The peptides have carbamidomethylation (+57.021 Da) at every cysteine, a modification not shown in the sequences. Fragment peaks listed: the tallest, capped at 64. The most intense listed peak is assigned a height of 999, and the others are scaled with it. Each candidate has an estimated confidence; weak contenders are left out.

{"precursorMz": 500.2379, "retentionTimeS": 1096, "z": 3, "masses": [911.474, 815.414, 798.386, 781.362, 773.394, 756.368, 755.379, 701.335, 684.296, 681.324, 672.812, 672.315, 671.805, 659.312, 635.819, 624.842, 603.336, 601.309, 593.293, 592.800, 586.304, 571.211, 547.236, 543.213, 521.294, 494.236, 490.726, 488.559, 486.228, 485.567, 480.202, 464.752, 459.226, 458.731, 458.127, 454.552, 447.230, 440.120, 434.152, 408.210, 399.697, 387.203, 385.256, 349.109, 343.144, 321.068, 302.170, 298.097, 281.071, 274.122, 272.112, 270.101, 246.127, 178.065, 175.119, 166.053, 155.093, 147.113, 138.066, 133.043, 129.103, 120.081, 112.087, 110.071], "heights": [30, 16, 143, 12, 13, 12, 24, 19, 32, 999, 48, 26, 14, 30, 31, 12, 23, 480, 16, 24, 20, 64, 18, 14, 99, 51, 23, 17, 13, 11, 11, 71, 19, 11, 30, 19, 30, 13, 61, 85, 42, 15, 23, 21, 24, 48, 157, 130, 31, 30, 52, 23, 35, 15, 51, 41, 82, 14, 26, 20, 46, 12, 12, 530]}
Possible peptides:
#1 HCCILPDRNTGR	high, 99%
Modifications: only the fixed ones
Elemental formula: C59H99N23O19S2
Monoisotopic mass: 1497.6929 Da
Mass error: -0.7 ppm
Share of listed intensity explained: 84%
Neutral mass: 1497.692 Da
Fragment annotation: 175.119 = y1; 447.230 = y4; 603.336 = y5; 302.170 = y5 2+; 815.414 = y7; 408.210 = y7 2+; 464.752 = y8 2+; 521.294 = y9 2+; 601.309 = y10 2+; 681.324 = y11 2+; 454.552 = y11 3+; 298.097 = b2; 458.127 = b3; 571.211 = b4; 684.296 = b5; 586.304 = y5-NH3; 701.335 = y6-NH3; 798.386 = y7-NH3; 399.697 = y7-NH3 2+; 911.474 = y8-NH3; 592.800 = y10-NH3 2+; 672.315 = y11-H2O 2+; 672.812 = y11-NH3 2+; 440.120 = b3-H2O; 270.101 = a2; 543.213 = a4; 494.236 = prec-H2O 3+; 246.127 = internal CI-CO; 274.122 = internal CI; 321.068 = internal CC; 387.203 = internal CIL; 434.152 = internal CCI; 547.236 = internal CCIL; 110.071 = imm H; 112.087 = imm R-NH3; 133.043 = imm C(cam)

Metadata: Conditions of this sample: run type: standard. Spectra were acquired by HCD fragmentation. The peptides are synthetic standards.